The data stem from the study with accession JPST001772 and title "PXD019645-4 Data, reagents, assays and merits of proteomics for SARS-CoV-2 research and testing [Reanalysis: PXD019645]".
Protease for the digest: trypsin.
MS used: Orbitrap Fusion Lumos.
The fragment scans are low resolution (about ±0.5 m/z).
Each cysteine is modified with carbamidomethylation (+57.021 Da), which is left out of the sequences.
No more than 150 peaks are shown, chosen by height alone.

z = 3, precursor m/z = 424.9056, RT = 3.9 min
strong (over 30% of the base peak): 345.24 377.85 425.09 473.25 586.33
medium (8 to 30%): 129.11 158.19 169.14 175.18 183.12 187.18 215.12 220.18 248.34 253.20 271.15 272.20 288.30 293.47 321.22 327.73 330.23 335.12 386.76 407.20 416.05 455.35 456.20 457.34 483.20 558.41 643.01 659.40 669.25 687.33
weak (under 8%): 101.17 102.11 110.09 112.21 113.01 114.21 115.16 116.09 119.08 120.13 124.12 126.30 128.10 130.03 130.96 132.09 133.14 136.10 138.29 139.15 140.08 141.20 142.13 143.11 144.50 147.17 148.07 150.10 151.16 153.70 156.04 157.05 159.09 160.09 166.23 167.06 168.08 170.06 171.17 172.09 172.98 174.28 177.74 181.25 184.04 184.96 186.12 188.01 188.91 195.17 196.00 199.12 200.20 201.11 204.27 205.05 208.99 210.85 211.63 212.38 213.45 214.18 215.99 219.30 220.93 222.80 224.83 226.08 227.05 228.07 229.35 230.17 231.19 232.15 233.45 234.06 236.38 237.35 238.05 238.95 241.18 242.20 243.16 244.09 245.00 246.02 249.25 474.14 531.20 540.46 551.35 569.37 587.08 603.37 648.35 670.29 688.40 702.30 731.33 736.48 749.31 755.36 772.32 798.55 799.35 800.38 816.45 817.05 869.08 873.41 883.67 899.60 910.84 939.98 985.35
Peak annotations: 129.11: a1, 158.19: y1-17, 175.18: y1, 244.09: a2, 271.15: y2-17, 272.20: b2, 288.30: y2, 293.47: b5(2+) or y5(2+), 345.24: y3, 455.35: y4-18, 473.25: y4, 474.14: y4 isotope, 586.33: y5 or b5, 687.33: b6 or y6, 800.38: b7, 816.45: y7, 873.41: y8
Putative peptide: RDKGETIQGLR
Certainty: 99%
Mass error: +0.3 ppm | Intensity explained: 34% | Bonds covered: 7 of 10 | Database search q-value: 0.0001